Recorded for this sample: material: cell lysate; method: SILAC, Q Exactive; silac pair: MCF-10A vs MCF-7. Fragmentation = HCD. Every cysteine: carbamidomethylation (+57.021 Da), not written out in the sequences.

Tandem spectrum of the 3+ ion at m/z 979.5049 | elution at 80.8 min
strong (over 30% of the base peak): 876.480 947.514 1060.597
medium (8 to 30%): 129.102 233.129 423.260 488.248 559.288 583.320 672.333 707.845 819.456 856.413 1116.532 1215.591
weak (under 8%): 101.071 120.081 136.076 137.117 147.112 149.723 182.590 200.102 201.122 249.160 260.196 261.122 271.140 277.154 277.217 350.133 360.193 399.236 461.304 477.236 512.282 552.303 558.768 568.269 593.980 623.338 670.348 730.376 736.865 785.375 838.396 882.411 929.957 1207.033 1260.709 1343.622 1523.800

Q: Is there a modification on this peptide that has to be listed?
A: No reportable modification.

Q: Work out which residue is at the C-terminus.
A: K, that is, lysine.

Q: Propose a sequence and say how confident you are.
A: ADSPSKAGAAPYVQAFDSLLAGPVAEYLK, 99%

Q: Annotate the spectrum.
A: 101.071 Imm-Q, 120.081 Imm-F, 129.102 y1-H2O, 136.076 Imm-Y, 147.112 y1, 200.102 internal QA, 201.122 internal SL, 233.129 internal PY-CO, 249.160 internal YL-CO, 260.196 y2, 261.122 internal PY, 271.140 internal AGAA, 277.154 internal YL, 350.133 internal FDS, 360.193 internal PYV, 423.260 y3, 477.236 b11++, 488.248 internal PYVQ, 512.282 internal PSKAGA, 552.303 y4, 558.768 b12++, 559.288 internal PYVQA, 568.269 b6-H2O, 623.338 y5, 672.333 b14++, 707.845 b15++, 785.375 b9, 819.456 y7, 838.396 b10-H2O, 856.413 b10, 876.480 y8, 882.411 b18++, 929.957 b19-H2O++, 947.514 y9, 1060.597 y10, 1116.532 b12, 1215.591 b13, 1260.709 y12